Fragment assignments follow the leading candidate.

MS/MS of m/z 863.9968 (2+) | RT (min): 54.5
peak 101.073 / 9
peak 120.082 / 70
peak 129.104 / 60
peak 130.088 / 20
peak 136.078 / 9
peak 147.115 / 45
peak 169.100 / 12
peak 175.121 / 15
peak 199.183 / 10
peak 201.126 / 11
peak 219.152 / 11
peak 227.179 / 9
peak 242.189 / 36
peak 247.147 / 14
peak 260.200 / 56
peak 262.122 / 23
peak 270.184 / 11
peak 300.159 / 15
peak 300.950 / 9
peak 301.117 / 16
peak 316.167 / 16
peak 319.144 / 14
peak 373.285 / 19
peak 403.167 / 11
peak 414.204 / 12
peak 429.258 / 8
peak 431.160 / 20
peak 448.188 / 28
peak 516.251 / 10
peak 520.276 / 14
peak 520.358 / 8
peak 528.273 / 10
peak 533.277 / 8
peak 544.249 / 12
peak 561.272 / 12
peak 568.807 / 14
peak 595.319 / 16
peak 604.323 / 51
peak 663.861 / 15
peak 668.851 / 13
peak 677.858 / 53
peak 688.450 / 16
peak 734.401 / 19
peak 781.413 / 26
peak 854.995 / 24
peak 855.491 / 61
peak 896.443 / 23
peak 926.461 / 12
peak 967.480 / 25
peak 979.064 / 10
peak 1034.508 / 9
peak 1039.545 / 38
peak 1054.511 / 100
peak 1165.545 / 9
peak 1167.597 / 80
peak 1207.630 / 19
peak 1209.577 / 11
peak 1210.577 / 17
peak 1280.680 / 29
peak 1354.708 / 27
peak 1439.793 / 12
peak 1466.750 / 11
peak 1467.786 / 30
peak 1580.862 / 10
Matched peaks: 147.12 -> y(1) | 260.20 -> y(2) | 373.29 -> y(3) | 520.36 -> y(4) | 688.45 -> y(6) | 528.27 -> b(4) | 926.46 -> b(8) | 1039.55 -> b(9) | 520.28 -> b(9) 2+ | 568.81 -> b(10) 2+ | 1207.63 -> b(11) | 604.32 -> b(11) 2+ | 1354.71 -> b(12) | 677.86 -> b(12) 2+ | 1467.79 -> b(13) | 734.40 -> b(13) 2+ | 129.10 -> y(1)-H2O | 130.09 -> y(1)-NH3 | 242.19 -> y(2)-H2O | 595.32 -> b(11)-H2O 2+ | 668.85 -> b(12)-H2O 2+ | 101.07 -> a(1) | 1439.79 -> a(13) | 855.00 -> prec-H2O 2+ | 855.49 -> prec-NH3 2+ | 169.10 -> int. PA | 199.18 -> int. II-CO | 227.18 -> int. II | 316.17 -> int. PAF | 429.26 -> int. LPAF | 120.08 -> immonium F
Call: QWGRPATELPAFIIK
How sure: near certain, 99%
Calculated mass: 1725.9566 Da
Precursor error: +13.0 ppm
Backbone bonds with an ion: 8 of 14
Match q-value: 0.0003
Neutral mass: 1725.979 Da
Probably co-isolated: FNGEIISADAMQIYR (2+, m/z 864.43): 175.12 -> y(1) | 262.12 -> b(2) | 319.14 -> b(3) | 448.19 -> b(4) | 561.27 -> b(5) | 781.41 -> y(6) | 896.44 -> y(7) | 967.48 -> y(8) | 1054.51 -> y(9) | 1167.60 -> y(10) | 1280.68 -> y(11) | 1466.75 -> y(13)

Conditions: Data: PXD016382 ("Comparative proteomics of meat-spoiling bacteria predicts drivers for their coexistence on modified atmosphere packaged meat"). The sample: material: bacterial cells; medium: meat simulation medium; time: exponential growth phase. Proteins were subjected to digestion with trypsin. Recorded with HCD fragmentation (instrument: Q Exactive HF-X).